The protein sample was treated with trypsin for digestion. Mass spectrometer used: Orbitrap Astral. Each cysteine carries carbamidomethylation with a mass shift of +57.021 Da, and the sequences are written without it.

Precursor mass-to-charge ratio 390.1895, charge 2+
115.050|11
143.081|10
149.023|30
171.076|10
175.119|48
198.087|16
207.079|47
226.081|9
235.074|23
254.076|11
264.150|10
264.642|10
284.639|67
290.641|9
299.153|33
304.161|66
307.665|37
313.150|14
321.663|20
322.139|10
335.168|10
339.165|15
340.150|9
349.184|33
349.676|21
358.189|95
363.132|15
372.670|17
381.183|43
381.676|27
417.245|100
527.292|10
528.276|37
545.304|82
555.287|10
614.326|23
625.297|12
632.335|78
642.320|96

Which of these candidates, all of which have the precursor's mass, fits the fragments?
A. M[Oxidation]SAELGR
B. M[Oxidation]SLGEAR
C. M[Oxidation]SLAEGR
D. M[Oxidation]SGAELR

Answer: D

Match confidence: 95%
Interpreted peaks:
417.25 → y3
358.19 → parent-CH4SO 2+
545.30 → y5
632.34 → y6
175.12 → y1
207.08 → a2
381.18 → parent-H2O 2+
307.67 → y6-H2O 2+
528.28 → y5-NH3
381.68 → parent-NH3 2+
235.07 → b2
614.33 → y6-H2O
363.13 → b4
527.29 → y5-H2O
264.15 → y5-H2O 2+
171.08 → b2-CH4SO
264.64 → y5-NH3 2+